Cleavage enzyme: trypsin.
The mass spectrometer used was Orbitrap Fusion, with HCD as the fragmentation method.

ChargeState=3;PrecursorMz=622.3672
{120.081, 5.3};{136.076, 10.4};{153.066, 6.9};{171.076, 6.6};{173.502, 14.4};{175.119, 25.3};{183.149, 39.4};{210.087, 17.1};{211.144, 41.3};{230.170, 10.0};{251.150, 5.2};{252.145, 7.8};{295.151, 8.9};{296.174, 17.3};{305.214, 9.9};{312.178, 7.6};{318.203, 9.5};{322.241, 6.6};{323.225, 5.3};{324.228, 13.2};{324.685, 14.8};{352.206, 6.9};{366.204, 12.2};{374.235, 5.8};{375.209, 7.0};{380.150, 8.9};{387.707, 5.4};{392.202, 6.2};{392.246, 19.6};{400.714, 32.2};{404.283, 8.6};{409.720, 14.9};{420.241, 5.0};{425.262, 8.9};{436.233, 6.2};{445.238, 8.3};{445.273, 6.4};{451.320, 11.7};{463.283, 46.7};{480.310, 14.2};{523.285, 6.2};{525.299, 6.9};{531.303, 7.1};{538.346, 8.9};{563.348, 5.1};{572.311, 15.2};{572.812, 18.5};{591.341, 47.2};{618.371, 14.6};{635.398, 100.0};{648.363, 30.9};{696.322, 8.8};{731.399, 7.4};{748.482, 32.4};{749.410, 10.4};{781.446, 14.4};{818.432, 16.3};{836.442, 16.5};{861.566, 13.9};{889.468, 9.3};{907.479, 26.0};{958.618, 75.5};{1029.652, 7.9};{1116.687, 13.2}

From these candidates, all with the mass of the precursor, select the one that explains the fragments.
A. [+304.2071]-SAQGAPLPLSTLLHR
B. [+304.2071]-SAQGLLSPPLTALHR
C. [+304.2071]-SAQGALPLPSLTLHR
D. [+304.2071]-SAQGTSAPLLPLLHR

Answer: D

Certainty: secure
Annotated peaks: 175.119: y1 | 183.149: int. PL-CO | 211.144: int. PL | 251.150: int. LH | 295.151: y2-NH3 | 305.214: intact tag | 312.178: y2 | 318.203: y5 2+ | 324.228: int. PLL | 392.246: b1 | 425.262: y3 | 445.273: b2-H2O | 463.283: b2 | 538.346: y4 | 563.348: a3 | 591.341: b3 | 618.371: y5-NH3 | 635.398: y5 | 648.363: b4 | 731.399: b5-H2O | 748.482: y6 | 749.410: b5 | 818.432: b6-H2O | 836.442: b6 | 861.566: y7 | 889.468: b7-H2O | 907.479: b7 | 958.618: y8 | 1029.652: y9 | 1116.687: y10